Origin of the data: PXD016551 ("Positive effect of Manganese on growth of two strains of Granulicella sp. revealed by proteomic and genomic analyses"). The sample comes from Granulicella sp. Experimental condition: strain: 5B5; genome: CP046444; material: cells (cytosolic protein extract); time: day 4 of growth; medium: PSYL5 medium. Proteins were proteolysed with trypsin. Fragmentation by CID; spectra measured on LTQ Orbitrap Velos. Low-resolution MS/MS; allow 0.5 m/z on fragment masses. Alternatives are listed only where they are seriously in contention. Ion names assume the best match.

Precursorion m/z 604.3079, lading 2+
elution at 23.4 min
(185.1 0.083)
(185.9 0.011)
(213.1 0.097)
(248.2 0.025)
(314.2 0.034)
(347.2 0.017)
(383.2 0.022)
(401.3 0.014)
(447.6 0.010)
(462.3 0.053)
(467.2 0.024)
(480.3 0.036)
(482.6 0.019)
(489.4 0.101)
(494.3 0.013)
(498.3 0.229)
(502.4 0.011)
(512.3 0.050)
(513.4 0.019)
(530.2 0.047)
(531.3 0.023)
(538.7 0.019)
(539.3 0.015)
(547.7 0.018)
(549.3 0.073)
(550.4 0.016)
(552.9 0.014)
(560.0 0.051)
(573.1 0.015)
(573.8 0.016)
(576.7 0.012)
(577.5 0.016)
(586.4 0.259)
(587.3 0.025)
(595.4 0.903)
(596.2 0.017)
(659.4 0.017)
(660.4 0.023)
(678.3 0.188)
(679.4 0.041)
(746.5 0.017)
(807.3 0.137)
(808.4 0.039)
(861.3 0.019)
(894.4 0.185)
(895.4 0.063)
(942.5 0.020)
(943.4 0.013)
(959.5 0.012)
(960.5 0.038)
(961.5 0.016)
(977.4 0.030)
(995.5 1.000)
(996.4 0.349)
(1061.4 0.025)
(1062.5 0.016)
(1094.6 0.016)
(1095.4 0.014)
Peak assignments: no assignments
Putative peptide: unassigned